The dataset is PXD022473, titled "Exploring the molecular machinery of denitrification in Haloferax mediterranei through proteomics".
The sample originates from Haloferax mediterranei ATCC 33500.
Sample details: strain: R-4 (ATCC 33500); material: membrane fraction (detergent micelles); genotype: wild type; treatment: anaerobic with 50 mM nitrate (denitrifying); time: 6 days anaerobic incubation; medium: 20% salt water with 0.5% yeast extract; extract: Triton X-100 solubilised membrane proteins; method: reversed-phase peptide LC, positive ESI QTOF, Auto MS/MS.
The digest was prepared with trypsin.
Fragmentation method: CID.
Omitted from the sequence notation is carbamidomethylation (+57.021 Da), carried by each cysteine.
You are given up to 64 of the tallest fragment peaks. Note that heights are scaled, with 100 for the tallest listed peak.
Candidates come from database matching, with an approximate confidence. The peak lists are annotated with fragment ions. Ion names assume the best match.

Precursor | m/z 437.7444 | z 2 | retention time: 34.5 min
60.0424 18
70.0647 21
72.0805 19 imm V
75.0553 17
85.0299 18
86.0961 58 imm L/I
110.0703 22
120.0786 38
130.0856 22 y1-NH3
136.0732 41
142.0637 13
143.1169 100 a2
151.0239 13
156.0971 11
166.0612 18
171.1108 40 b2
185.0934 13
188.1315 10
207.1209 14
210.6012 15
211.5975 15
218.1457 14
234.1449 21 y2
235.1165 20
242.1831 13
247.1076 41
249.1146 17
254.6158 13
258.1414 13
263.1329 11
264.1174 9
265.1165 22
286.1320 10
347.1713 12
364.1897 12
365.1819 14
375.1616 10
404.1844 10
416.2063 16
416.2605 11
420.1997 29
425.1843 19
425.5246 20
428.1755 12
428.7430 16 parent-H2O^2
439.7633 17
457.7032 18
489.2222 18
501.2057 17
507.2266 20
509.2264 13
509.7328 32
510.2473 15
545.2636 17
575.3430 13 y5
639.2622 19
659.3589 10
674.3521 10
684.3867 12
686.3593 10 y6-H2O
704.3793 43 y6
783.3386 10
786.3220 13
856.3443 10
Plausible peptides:
#1 GIEVIESK [85%]
Molecular formula: C38H67N9O14; Mass error: -7.4 ppm; Share of listed intensity explained: 28%; Source protein: D-3-phosphoglycerate dehydrogenase (serA, I3R8R4); Species: Haloferax mediterranei; Neutral mass: 873.474 Da; Residues the ladder does not order: G1-I2, V4-E6, S7-K8